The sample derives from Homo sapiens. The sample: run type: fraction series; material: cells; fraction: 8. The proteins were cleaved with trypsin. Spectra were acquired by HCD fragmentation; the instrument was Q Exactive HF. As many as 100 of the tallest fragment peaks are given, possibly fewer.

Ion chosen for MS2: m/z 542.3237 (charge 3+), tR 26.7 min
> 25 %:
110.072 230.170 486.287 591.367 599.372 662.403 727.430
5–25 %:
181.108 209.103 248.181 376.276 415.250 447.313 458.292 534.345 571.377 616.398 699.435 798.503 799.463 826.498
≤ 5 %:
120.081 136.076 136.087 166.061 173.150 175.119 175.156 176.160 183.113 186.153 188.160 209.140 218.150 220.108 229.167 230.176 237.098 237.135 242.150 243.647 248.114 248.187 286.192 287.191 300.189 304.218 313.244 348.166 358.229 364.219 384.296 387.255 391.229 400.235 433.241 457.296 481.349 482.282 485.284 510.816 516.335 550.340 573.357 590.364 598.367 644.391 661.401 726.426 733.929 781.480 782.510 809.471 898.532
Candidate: [TMT6plex]-GQALQVHAGSAK[TMT6plex] [high]
Modifications: a TMT 6/10/11-plex tag on the N-terminus and a TMT 6/10/11-plex tag on K12
Monoisotopic mass: 1623.9462 Da
Mass error: +1.9 ppm
From protein: Peroxisomal 2,4-dienoyl-CoA reductase [(3E)-enoyl-CoA-producing] (DECR2, Q9NUI1)
Residues: 171-182
Organism: Homo sapiens
Measured neutral mass: 1623.949 Da
Fragment assignments: {"y1": 376.28, "y2": 447.31, "y3": 534.35, "y4": 591.37, "y5": 662.40, "y6": 799.46, "y6(2+)": 400.24, "y7": 898.53, "b1": 287.19, "b2": 415.25, "b3": 486.29, "b4": 599.37, "b5": 727.43, "b6": 826.50, "b7(2+)": 482.28, "y3-H2O": 516.34, "y4-H2O": 573.36, "y5-H2O": 644.39, "y6-H2O(2+)": 391.23, "b6-NH3": 809.47, "a2": 387.26, "a3": 458.29, "a4": 571.38, "a5": 699.44, "a6": 798.50, "internal HA-CO": 181.11, "internal HA": 209.10, "internal VH-CO": 209.14, "internal VH": 237.14, "internal LQ": 242.15, "H immonium": 110.07, "tag ion": 230.17}